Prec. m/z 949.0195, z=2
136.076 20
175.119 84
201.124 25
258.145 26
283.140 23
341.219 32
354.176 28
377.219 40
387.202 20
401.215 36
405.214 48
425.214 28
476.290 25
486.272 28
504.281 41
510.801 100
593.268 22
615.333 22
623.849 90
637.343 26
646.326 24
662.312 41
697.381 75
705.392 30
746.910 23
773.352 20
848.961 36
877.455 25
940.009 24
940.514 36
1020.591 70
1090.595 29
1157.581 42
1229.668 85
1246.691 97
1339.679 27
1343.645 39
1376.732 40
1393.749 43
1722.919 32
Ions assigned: 175.119 [y1 +R] | 401.215 [y3 +PE] | 1020.591 [y9] | 510.801 [y9^2] | 1246.691 [y11 +PE] | 623.849 [y11^2] | 1393.749 [y12 +F] | 697.381 [y12^2] | 746.910 [y13^2 +V] | 848.961 [y15^2 +GF] | 201.124 [b2 +SL] | 258.145 [b3 +G] | 405.214 [b4 +F] | 504.281 [b5 +V] | 1722.919 [b16] | 637.343 [y5-NH3] | 1229.668 [y11-NH3] | 615.333 [y11-NH3^2] | 1376.732 [y12-NH3] | 387.202 [b4-H2O] | 486.272 [b5-H2O] | 377.219 [a4] | 476.290 [a5] | 940.009 [parent-H2O^2] | 940.514 [parent-NH3^2]
Best match: SLGFVFPEGPVLPRPER [0.99]
PTMs: none
Elemental formula: C89H137N23O23
Calculated monoisotopic mass: 1896.0258 Da
Mass error: -0.7 ppm
Bond coverage: 8 of 16
Protein: ATP-dependent Clp protease ATP-binding subunit ClpA (clpA, A0ABX6EH39)
Residues: 758-774
Order not shown by the fragments: S1-L2, P7-E8, G9-R14, P15-E16

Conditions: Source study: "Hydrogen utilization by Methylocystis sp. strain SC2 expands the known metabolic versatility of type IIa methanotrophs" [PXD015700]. The biological material was derived from Methylocystis hydrogenophila. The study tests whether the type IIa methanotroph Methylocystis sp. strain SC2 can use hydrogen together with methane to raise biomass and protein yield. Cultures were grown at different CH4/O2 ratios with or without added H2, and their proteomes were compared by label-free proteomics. Digested with trypsin. Instrument of acquisition: Q Exactive.